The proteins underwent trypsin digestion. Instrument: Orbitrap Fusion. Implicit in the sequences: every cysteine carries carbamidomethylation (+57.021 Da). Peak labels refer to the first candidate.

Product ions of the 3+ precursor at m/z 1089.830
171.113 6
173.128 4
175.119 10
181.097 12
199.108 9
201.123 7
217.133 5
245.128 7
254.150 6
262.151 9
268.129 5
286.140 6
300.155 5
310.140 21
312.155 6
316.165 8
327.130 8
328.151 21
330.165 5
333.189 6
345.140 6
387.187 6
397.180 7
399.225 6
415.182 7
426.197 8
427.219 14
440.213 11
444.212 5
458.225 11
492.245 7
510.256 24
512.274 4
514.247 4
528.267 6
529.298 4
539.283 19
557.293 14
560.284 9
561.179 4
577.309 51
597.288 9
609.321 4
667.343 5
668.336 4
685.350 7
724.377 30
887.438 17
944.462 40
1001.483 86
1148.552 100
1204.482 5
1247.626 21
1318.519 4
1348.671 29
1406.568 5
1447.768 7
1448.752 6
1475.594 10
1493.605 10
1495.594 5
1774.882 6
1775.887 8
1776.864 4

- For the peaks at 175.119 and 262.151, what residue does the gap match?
  The observed gap, 87.032, agrees with the residue mass of serine (S), 87.032.

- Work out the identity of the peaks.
  AV internal = 171.113; VT-CO internal = 173.128; y1+ = 175.119; PT-H2O internal = 181.097; PT internal = 199.108; VT internal = 201.123; y2-NH3+ = 245.128; b3-H2O+ = 254.150; y2+ = 262.151; DAV internal = 286.140; IDA internal = 300.155; PTE-H2O internal = 310.140; TID-H2O internal = 312.155; y3-NH3+ = 316.165; PTE internal = 328.151; TID internal = 330.165; y3+ = 333.189; b4+ = 387.187; IDAV internal = 399.225; SPTE internal = 415.182; PTEV internal = 427.219; b5-H2O+ = 440.213; b5+ = 458.225; y9-H2O++ = 492.245; PTEVT internal = 528.267; a6+ = 529.298; b6-H2O+ = 539.283; b6+ = 557.293; y5-NH3+ = 560.284; y5+ = 577.309; b7-H2O+ = 667.343; b7+ = 685.350; y6+ = 724.377; y7+ = 887.438; y8+ = 944.462; y9+ = 1001.483; y10+ = 1148.552; y11+ = 1247.626; b13-NH3+ = 1318.519; y12+ = 1348.671; b14+ = 1406.568; b15-H2O+ = 1475.594; b15+ = 1493.605; y16+ = 1774.882; y16+ isotope = 1775.887

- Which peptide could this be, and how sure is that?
  GTIDAVQSDDDSMASPTEVTVFGGYFPFASR [99%]